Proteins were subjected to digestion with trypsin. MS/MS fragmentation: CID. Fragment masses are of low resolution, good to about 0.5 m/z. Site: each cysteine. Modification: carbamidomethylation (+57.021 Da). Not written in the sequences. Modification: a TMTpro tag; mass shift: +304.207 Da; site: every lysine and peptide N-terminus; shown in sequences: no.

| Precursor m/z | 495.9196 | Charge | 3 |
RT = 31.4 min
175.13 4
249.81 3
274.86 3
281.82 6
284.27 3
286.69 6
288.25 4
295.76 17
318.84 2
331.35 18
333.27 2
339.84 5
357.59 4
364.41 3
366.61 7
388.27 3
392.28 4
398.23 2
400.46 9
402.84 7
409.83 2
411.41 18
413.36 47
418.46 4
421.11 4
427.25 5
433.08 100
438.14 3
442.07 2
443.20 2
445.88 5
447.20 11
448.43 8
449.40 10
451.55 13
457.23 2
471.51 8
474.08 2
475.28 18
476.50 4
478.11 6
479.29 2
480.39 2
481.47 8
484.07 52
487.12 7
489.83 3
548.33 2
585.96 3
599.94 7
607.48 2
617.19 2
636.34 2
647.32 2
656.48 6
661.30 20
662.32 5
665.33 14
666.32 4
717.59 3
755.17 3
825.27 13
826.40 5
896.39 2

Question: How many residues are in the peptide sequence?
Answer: The peptide is 10 residues long.

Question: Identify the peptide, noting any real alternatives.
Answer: STPACS[Phospho]PILR
Conf.: confident, 99%
Could also be: none in contention

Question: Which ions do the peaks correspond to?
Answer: 175.13 is y1+; 288.25 is y2+; 295.76 is b3++; 331.35 is b4++; 333.27 is y5++; 392.28 is b1+; 411.41 is b5++; 413.36 is y6++; 475.28 is b2-H2O+; 661.30 is b4+; 662.32 is b4+ 13C; 665.33 is y5+; 666.32 is y5+ 13C; 825.27 is y6+; 826.40 is y6+ 13C; 896.39 is y7+

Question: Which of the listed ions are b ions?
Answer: b1, b3, b4 and b5.

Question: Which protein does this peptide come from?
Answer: Protein Aster-B (Gramd1b, Q80TI0), residues 16 to 25.

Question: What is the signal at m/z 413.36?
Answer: The peak at m/z 413.36 is the ion y6++, which here means the last 6 residues (CSPILR), charge 2+.

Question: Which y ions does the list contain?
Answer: y1, y2, y5, y6 and y7.